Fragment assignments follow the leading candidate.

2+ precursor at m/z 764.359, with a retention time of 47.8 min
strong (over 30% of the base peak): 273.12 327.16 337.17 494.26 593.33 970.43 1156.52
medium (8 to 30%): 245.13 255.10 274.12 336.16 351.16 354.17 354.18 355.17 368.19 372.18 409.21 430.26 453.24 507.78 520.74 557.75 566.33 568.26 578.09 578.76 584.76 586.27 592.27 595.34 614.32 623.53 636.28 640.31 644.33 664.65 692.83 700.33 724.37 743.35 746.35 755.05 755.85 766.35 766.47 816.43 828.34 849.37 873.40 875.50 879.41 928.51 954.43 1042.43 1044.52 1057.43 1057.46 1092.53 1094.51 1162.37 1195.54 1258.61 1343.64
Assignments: y4 at 494.26 | y5 +V at 593.33 | y6 +M at 724.37 | y8 +DM at 970.43 | y9 +S at 1057.46 | y10 +V at 1156.52 | y10++ at 578.76 | b3 +ANS at 273.12 | b4 +V at 372.18 | y4-CH4SO at 430.26 | y10-CH4SO at 1092.53 | b3-H2O at 255.10 | b4-H2O at 354.18 | b5-H2O at 453.24 | prec-NH3++ at 755.85
Likeliest peptide: ANSVVSDMMVSIM[Oxidation]K, very strong
Modifications: oxidation on M13
Molecular formula: C62H110N16O22S3
Calculated mass: 1526.7143 Da
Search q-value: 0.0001
Measured neutral mass: 1526.703 Da
Cleavage: one end was not made by the enzyme
Residues whose order the peaks leave open: A1-S3, D7-M8, S11-K14

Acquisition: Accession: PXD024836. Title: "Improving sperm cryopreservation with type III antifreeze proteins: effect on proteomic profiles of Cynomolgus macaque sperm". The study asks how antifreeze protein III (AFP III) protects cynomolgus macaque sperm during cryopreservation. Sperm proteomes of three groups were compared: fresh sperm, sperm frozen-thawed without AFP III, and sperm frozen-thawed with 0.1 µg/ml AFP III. Experimental condition: organism: Macaca fascicularis; material: sperm. Protease for the digest: trypsin. Instrument: timsTOF Pro.